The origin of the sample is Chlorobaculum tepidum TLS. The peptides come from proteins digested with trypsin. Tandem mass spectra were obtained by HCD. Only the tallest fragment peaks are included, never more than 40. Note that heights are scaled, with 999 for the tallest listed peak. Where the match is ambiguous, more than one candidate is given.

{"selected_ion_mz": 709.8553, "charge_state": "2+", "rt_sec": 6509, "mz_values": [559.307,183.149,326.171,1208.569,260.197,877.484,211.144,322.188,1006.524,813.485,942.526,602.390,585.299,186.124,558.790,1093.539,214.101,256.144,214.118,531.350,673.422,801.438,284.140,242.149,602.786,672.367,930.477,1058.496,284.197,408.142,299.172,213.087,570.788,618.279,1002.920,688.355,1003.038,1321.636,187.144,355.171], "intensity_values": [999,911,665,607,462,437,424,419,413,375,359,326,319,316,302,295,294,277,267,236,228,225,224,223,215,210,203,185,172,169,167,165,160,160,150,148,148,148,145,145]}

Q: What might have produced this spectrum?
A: PLDYEIEPDSLK - firm

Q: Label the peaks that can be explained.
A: y5 (559.307) | a2 (183.149) | b3 (326.171) | y10 (1208.569) | y2 (260.197) | b2 (211.144) | y9 (1093.539) | y7 (801.438) | y8 (930.477) | int(DYE) (408.142) | int(PD) (213.087) | b5 (618.279) | y6 (688.355) | y11 (1321.636)